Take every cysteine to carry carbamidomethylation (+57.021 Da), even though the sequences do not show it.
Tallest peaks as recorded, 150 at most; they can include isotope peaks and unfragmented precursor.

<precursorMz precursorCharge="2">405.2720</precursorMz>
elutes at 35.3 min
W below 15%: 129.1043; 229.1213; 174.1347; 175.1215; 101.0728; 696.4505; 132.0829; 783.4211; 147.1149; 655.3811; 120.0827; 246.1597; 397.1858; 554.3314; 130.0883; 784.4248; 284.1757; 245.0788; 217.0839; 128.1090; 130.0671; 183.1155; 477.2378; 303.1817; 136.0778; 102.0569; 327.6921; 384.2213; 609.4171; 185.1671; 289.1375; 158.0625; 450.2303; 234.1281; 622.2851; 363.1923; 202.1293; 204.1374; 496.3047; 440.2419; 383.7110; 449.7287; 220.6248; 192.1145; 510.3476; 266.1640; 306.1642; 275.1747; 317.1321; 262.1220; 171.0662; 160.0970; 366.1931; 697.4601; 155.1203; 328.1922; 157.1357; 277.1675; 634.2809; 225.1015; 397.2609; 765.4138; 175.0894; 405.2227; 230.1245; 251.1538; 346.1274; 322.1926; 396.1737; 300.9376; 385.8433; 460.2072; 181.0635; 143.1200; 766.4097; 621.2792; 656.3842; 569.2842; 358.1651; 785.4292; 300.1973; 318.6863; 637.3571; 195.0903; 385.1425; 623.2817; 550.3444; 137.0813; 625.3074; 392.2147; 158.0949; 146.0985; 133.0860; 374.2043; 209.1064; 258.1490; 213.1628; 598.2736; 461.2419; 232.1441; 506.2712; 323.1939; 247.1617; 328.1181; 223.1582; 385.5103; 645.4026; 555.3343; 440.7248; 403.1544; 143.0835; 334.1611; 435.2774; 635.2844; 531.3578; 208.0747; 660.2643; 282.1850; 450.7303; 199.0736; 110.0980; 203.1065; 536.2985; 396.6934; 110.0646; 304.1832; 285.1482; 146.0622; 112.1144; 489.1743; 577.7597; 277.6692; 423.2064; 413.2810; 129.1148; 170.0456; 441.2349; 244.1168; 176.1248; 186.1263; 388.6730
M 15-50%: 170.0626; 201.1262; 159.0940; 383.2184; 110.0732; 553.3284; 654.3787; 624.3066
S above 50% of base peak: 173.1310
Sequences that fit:
#1 ISVLIHK (firm)
Formula: C38H68N10O9 | Calculated mass: 808.5171 Da | Backbone bonds with an ion: 6 of 6 | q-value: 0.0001 | Protein match: Uncharacterized protein (BTBSAS_10172, A0A1D2LE98) | Precursor neutral mass: 808.529 Da
Marked peaks: y1 (147.1149), y2 (284.1757), y3 (397.2609), y4 (510.3476), y5 (609.4171), y6 (696.4505), b2 (201.1262), b3 (300.1973), b4 (413.2810), y1-H2O (129.1043), y1-NH3 (130.0883), y2-H2O (266.1640), b2-H2O (183.1155), b3-H2O (282.1850), a2 (173.1310), immonium H (110.0732), a2 iso1 (174.1347), b2 iso1 (202.1293), y6 iso1 (697.4601)

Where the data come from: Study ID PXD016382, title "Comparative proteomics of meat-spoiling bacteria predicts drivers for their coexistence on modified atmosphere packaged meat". The proteins were cleaved with trypsin. Tandem mass spectra were obtained on Q Exactive HF-X by means of HCD fragmentation.